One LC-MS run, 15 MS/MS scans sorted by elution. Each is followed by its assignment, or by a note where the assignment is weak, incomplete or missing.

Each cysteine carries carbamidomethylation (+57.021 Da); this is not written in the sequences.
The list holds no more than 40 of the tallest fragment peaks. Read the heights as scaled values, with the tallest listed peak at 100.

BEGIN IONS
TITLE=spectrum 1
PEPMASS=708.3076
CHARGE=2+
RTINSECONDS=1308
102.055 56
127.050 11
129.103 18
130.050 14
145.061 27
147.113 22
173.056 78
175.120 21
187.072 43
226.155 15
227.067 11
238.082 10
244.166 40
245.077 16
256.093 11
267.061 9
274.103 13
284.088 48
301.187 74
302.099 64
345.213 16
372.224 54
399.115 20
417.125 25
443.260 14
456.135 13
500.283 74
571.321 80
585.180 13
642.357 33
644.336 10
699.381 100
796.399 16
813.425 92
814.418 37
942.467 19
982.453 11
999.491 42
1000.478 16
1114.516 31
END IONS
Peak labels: 147.113 -> y1 +K, 244.166 -> y2 +P, 301.187 -> y3 +G, 372.224 -> y4 +A, 443.260 -> y5 +A, 500.283 -> y6 +G, 571.321 -> y7 +A, 642.357 -> y8 +A, 699.381 -> y9 +G, 813.425 -> y10 +N, 942.467 -> y11 +E, 999.491 -> y12 +G, 1114.516 -> y13 +D, 173.056 -> b2 +DG, 302.099 -> b3 +E, 417.125 -> b4 +D, 129.103 -> y1-H2O, 226.155 -> y2-H2O, 796.399 -> y10-NH3, 982.453 -> y12-NH3, 284.088 -> b3-H2O, 399.115 -> b4-H2O, 456.135 -> b5-H2O, 585.180 -> b6-H2O, 145.061 -> a2, 274.103 -> a3, 187.072 -> internal-GE, 227.067 -> internal-ED-H2O, 245.077 -> internal-ED, 102.055 -> imm(E)
Call: DGEDGENGAAGAAGPK
Assignment confidence: secure, 99%
Molecular formula: C55H86N18O26

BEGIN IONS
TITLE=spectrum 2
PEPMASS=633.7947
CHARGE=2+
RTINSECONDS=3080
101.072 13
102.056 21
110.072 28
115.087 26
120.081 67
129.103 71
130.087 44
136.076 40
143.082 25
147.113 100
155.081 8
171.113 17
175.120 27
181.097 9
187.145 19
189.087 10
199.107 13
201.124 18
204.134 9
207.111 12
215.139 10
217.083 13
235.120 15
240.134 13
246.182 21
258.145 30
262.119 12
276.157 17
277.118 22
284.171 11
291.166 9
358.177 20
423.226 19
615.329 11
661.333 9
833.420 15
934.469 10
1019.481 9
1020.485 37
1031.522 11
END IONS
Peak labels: 147.113 -> y1 +K, 284.171 -> y2 +H, 661.333 -> y5 +FTE, 143.082 -> b2 +AA, 129.103 -> y1-H2O, 130.087 -> y1-NH3, 115.087 -> a2, 102.056 -> imm(E), 110.072 -> imm(H), 120.081 -> imm(F)
Call: AADSNFFTEHK
Assignment confidence: probable, 90%
Molecular formula: C56H79N15O19

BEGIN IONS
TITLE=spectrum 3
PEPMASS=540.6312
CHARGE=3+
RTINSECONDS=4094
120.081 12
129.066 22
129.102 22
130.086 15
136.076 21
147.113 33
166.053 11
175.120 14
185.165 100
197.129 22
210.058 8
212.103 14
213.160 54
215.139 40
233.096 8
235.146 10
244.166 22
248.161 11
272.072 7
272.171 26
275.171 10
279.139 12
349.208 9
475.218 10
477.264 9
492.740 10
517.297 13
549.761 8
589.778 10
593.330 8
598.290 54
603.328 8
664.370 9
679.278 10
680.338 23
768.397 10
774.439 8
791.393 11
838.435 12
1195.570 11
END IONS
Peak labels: 147.113 -> y1 +K, 248.161 -> y2 +T, 349.208 -> y3 +T, 517.297 -> y5 +PA, 768.397 -> y7 +HN, 492.740 -> y9++ +SE, 549.761 -> y10++ +N, 1195.570 -> y11 +P, 598.290 -> y11++, 213.160 -> b2 +LV, 129.102 -> y1-H2O, 130.086 -> y1-NH3, 589.778 -> y11-NH3++, 185.165 -> a2, 197.129 -> internal-VP, 212.103 -> internal-PN, 679.278 -> internal-PNSEHN
Call: LVLVPNSEHNPATTK
Assignment confidence: secure, 99%
Molecular formula: C71H118N20O23

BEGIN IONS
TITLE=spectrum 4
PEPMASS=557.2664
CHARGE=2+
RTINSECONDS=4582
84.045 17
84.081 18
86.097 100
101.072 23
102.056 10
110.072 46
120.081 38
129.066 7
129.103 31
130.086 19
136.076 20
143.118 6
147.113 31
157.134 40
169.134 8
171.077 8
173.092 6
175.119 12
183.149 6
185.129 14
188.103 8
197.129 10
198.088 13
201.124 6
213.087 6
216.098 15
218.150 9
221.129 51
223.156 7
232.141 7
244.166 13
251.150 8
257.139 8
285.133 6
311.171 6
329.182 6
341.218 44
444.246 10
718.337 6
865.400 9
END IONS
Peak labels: 147.113 -> y1 +K, 718.337 -> y6, 865.400 -> y7 +F, 129.103 -> y1-H2O, 130.086 -> y1-NH3, 221.129 -> a2, 84.045 -> imm(E-H2O), 84.081 -> imm(K-NH3), 102.056 -> imm(E), 120.081 -> imm(F)
Call: TFFDVNNEK
Assignment confidence: probable, 90%
Molecular formula: C50H72N12O17

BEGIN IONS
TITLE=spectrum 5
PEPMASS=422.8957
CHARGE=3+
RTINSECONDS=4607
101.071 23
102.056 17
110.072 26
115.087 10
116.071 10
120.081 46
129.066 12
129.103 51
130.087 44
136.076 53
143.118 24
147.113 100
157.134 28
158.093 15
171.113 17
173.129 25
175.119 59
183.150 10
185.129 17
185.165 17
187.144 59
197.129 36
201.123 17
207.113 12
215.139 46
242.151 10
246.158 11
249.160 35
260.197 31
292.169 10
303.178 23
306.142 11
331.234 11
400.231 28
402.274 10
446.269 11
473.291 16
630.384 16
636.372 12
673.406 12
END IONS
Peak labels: 147.113 -> y1 +K, 260.197 -> y2 +L, 331.234 -> y3 +A, 402.274 -> y4 +A, 636.372 -> y6 +SF, 129.103 -> y1-H2O, 130.087 -> y1-NH3, 101.071 -> imm(Q), 120.081 -> imm(F)
Call: TSAAQTASFAALK
Assignment confidence: probable, 90%
Molecular formula: C55H91N15O19

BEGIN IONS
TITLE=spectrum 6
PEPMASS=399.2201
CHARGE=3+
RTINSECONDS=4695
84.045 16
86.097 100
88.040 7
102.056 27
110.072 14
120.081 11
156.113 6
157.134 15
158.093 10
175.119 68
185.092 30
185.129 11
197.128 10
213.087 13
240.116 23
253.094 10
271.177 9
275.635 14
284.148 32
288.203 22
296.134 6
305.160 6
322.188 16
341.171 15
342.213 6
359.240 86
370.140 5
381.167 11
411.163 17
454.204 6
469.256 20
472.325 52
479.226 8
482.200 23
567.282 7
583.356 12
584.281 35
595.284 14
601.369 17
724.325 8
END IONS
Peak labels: 175.119 -> y1 +R, 288.203 -> y2 +I, 359.240 -> y3 +A, 472.325 -> y4 +I, 601.369 -> y5 +E, 296.134 -> b3 +GTH, 411.163 -> b4 +D, 482.200 -> b5 +A, 595.284 -> b6 +L, 724.325 -> b7 +E, 158.093 -> y1-NH3, 271.177 -> y2-NH3, 342.213 -> y3-NH3, 583.356 -> y5-H2O, 454.204 -> a5, 157.134 -> internal-AL-CO, 185.129 -> internal-AL, 253.094 -> internal-HD, 84.045 -> imm(E-H2O), 86.097 -> imm(L/I), 88.040 -> imm(D), 102.056 -> imm(E), 110.072 -> imm(H)
Call: GTHDALEIAIR
Assignment confidence: secure, 99%
Molecular formula: C51H86N16O17

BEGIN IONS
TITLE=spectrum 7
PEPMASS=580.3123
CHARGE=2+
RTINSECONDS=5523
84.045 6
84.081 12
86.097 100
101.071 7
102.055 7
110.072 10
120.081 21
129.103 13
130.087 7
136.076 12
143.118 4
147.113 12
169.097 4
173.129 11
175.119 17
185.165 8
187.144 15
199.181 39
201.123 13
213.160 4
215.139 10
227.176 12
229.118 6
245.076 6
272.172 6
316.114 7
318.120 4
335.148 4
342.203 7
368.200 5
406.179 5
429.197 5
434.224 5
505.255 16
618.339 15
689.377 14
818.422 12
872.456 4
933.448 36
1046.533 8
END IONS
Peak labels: 175.119 -> y1 +R, 335.148 -> y2 +C, 505.255 -> y4 +AV, 618.339 -> y5 +L, 689.377 -> y6 +A, 818.422 -> y7 +E, 933.448 -> y8 +D, 1046.533 -> y9 +L, 227.176 -> b2 +IL, 342.203 -> b3 +D, 318.120 -> y2-NH3, 199.181 -> a2, 201.123 -> internal-LD-CO, 229.118 -> internal-LD, 245.076 -> internal-DE, 316.114 -> internal-DEA, 429.197 -> internal-LDEA, 84.045 -> imm(E-H2O), 86.097 -> imm(L/I), 102.055 -> imm(E)
Call: ILDEALAVCR
Assignment confidence: secure, 99%
Molecular formula: C49H86N14O16S

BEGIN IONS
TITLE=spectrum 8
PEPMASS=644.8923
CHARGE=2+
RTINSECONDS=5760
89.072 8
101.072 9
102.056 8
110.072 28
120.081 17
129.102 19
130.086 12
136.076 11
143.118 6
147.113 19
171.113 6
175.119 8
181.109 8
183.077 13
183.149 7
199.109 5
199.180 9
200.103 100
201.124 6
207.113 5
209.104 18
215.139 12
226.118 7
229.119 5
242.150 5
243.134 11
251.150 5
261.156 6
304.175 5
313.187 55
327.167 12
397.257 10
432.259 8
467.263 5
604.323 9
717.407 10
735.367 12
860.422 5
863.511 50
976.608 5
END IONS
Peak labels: 147.113 -> y1 +K, 397.257 -> y3 +HL, 863.511 -> y7, 432.259 -> y7++, 200.103 -> b2 +AQ, 313.187 -> b3 +L, 129.102 -> y1-H2O, 130.086 -> y1-NH3, 183.077 -> b2-NH3, 226.118 -> internal-PQ, 242.150 -> internal-QL, 251.150 -> internal-HL, 467.263 -> internal-PQLQ, 604.323 -> internal-PQLQH, 717.407 -> internal-PQLQHL, 101.072 -> imm(Q), 110.072 -> imm(H)
Call: AQLIPQLQHLK
Assignment confidence: secure, 99%
Molecular formula: C59H101N17O15

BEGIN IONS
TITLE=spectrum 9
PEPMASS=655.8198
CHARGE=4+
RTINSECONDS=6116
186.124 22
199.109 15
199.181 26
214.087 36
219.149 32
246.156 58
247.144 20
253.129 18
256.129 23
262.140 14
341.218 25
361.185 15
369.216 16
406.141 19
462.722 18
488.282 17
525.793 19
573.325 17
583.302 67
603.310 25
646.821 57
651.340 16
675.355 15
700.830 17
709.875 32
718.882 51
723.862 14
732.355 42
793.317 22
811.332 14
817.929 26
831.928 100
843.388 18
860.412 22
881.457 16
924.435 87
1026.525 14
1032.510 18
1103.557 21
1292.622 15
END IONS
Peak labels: 262.140 -> y2 +DK, 924.435 -> y7, 462.722 -> y7++, 646.821 -> y11++, 811.332 -> b7, 723.862 -> y13-H2O++, 406.141 -> b3-H2O, 793.317 -> b7-H2O, 256.129 -> internal-PTG, 369.216 -> internal-VATP
Call: EFM[+15.9949]TTQGVFVATPTGIPHQHYDK
Assignment confidence: uncertain, 60%

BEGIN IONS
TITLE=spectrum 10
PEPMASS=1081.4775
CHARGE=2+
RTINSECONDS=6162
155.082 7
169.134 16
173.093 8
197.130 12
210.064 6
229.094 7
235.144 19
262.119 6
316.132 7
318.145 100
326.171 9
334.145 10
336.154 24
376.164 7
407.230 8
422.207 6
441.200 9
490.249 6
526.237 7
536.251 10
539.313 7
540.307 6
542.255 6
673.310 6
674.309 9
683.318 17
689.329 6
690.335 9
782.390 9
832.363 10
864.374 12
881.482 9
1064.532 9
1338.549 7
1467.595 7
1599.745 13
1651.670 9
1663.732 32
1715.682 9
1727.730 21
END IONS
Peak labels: 422.207 -> y3 +M[+15.9949]QK, 536.251 -> y4 +N, 683.318 -> y5 +F, 782.390 -> y6 +V, 1727.730 -> y14, 864.374 -> y14++, 173.093 -> b2 +AT, 336.154 -> b3 +Y, 1663.732 -> y14-CH4SO, 832.363 -> y14-CH4SO++, 155.082 -> b2-H2O, 318.145 -> b3-H2O, 169.134 -> internal-VP-CO, 197.130 -> internal-VP, 262.119 -> internal-FN, 326.171 -> internal-PVE, 441.200 -> internal-PVED
Call: ATYVPVEDNM[+15.9949]EDVFNM[+15.9949]QK
Assignment confidence: probable, 90%
Molecular formula: C92H140N22O34S2

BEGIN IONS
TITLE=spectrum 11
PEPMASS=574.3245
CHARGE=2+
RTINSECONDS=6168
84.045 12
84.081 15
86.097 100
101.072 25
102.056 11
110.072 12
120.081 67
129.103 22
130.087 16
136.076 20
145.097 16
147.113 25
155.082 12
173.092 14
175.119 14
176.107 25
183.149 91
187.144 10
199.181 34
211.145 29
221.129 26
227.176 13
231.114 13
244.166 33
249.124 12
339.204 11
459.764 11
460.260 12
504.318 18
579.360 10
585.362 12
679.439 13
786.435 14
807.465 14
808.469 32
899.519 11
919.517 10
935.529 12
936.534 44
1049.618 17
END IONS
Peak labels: 147.113 -> y1 +K, 585.362 -> y5, 786.435 -> y7 +SN, 899.519 -> y8 +L, 249.124 -> b2 +FT, 129.103 -> y1-H2O, 130.087 -> y1-NH3, 231.114 -> b2-H2O, 221.129 -> a2, 84.045 -> imm(E-H2O), 84.081 -> imm(K-NH3), 86.097 -> imm(L/I), 102.056 -> imm(E), 120.081 -> imm(F)
Call: FTLSNPELVK
Assignment confidence: probable, 90%
Molecular formula: C53H86N12O16

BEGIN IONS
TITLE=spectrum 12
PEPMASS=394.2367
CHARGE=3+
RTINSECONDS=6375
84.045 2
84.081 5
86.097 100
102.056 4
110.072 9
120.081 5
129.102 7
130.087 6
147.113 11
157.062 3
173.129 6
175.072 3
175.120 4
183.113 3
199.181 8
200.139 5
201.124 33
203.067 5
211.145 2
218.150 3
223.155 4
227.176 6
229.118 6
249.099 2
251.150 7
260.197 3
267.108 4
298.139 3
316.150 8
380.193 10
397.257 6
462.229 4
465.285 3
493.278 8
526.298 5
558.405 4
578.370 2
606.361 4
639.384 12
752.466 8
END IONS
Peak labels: 147.113 -> y1 +K, 260.197 -> y2 +L, 397.257 -> y3 +H, 526.298 -> y4 +E, 639.384 -> y5 +L, 752.466 -> y6 +I, 201.124 -> b2 +LS, 316.150 -> b3 +D, 129.102 -> y1-H2O, 130.087 -> y1-NH3, 183.113 -> b2-H2O, 298.139 -> b3-H2O, 173.129 -> a2, 175.072 -> internal-SD-CO, 199.181 -> internal-II-CO, 203.067 -> internal-SD, 223.155 -> internal-HL-CO, 227.176 -> internal-II, 229.118 -> internal-DI, 249.099 -> internal-EH-H2O, 251.150 -> internal-HL, 267.108 -> internal-EH, 380.193 -> internal-LEH, 493.278 -> internal-ILEH, 84.045 -> imm(E-H2O), 84.081 -> imm(K-NH3), 86.097 -> imm(L/I), 102.056 -> imm(E), 110.072 -> imm(H)
Call: LSDIILEHLK
Assignment confidence: secure, 99%
Molecular formula: C54H93N13O16

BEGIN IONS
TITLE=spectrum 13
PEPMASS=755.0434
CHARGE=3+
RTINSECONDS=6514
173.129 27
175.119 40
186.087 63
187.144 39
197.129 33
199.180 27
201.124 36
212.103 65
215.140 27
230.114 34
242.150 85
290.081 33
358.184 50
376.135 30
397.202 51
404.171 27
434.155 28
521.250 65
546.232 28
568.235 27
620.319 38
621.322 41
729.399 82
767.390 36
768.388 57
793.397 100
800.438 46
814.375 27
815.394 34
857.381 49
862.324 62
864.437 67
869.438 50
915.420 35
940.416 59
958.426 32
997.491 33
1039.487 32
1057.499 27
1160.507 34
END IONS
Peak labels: 793.397 -> y7, 397.202 -> y7++, 864.437 -> y8 +A, 857.381 -> b7, 958.426 -> b8 +T, 1057.499 -> b9 +V, 201.124 -> y4-NH3++, 729.399 -> y7-CH4SO, 800.438 -> y8-CH4SO, 940.416 -> b8-H2O, 1039.487 -> b9-H2O, 376.135 -> internal-PM[+15.9949]M
Call: EYEHQGITVQTIAPM[+15.9949]MVATK
Assignment confidence: uncertain, 45%
Alternative assignments: EYEHQGITVQTIAPMM[+15.9949]VATK [uncertain, 45%]

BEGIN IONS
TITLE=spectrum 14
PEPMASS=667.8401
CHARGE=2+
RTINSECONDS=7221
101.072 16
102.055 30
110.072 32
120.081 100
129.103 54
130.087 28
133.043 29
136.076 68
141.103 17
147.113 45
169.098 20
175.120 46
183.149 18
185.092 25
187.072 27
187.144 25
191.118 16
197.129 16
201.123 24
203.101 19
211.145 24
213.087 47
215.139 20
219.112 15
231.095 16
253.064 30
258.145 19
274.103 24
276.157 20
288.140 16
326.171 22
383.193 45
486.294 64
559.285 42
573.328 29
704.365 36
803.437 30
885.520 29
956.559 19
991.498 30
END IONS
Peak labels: 147.113 -> y1 +K, 276.157 -> y2 +E, 486.294 -> y4 +PL, 573.328 -> y5 +S, 704.365 -> y6 +M, 803.437 -> y7 +V, 991.498 -> y9 +GM, 231.095 -> b2 +ET, 129.103 -> y1-H2O, 130.087 -> y1-NH3, 258.145 -> y2-H2O, 213.087 -> b2-H2O, 326.171 -> b3-H2O, 383.193 -> b4-H2O, 102.055 -> a1, 203.101 -> a2, 288.140 -> internal-GMV
Call: ETLGMVMSPLEK
Assignment confidence: secure, 99%
Molecular formula: C57H99N13O19S2

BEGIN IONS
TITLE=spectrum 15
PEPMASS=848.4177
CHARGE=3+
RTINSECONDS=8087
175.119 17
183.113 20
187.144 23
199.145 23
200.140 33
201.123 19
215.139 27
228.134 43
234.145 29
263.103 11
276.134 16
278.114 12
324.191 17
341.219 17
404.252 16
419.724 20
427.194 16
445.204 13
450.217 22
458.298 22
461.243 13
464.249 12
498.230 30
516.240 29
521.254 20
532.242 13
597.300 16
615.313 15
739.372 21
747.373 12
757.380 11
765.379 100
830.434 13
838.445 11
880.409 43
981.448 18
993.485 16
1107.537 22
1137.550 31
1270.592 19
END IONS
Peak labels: 234.145 -> y2 +SK, 450.217 -> y4 +TD, 521.254 -> y5 +A, 765.379 -> y7 +PF, 880.409 -> y8 +D, 993.485 -> y9 +I, 1107.537 -> y10 +N, 1270.592 -> y11 +Y, 228.134 -> b2 +QV, 341.219 -> b3 +L, 757.380 -> b9, 747.373 -> y7-H2O, 324.191 -> b3-NH3, 739.372 -> b9-H2O, 838.445 -> b10-H2O, 200.140 -> a2, 278.114 -> internal-YN, 532.242 -> internal-PFATD
Call: QVLAGGSGSVASSATYNIDPFATDSK
Assignment confidence: probable, 90%
Molecular formula: C109H171N29O41

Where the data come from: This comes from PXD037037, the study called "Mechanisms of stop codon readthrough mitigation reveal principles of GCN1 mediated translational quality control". Organisms in this study: Caenorhabditis elegans and Homo sapiens. The study examines how metazoan cells clear proteins made by stop codon readthrough into the 3′UTR, involving the BAG6 chaperone complex and the ribosome collision sensor GCN1. Proteomics covers affinity pull-downs (GFP-Trap interactome and mRNA pull-down of a YFP reporter) from C. elegans and samples from human HEK293 cells. Proteolysis: trypsin. The spectra come from Q Exactive HF, and fragmentation was by HCD.